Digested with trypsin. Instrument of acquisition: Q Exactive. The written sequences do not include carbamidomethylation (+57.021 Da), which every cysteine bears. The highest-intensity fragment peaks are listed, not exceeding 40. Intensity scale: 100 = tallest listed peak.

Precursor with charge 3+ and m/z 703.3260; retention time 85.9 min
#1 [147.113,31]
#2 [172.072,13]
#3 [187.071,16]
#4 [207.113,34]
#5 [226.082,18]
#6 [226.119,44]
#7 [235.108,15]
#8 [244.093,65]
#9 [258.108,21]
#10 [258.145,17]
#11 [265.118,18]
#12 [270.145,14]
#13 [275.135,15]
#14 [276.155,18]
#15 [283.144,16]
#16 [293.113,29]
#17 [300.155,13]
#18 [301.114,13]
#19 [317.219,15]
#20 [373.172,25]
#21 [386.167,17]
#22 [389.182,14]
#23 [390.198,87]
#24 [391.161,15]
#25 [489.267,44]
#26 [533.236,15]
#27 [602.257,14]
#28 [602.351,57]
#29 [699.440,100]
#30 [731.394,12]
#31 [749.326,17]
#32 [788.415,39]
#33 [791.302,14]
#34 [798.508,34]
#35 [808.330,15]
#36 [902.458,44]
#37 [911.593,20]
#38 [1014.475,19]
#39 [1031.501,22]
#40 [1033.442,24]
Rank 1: AADQFFSFYENGELVNEK
Reliability: 0.99
Modifications: none
Molecular formula: C96H134N22O32
Monoisotopic mass: 2106.9535 Da
Error: +1.3 ppm
Explained intensity: 67%
Observed mass: 2106.956 Da
Order not fixed by the main ion series: A1-D3, F6-Y9
Ions assigned: y1 (147.113), int. NG (172.072), int. AD (187.071), int. FS-CO (207.113), int. FS (235.108), int. DQ (244.093), b3 (258.108), y2-H2O (258.145), int. YE-CO (265.118), y2 (276.155), int. YE (293.113), int. GEL (300.155), int. ENG (301.114), y3-NH3 (373.172), b4 (386.167), y3 (390.198), int. DQF (391.161), y4 (489.267), b5 (533.236), y5 (602.351), y6 (731.394), b7-H2O (749.326), y7 (788.415), y8 (902.458), y9-NH3 (1014.475), y9 (1031.501)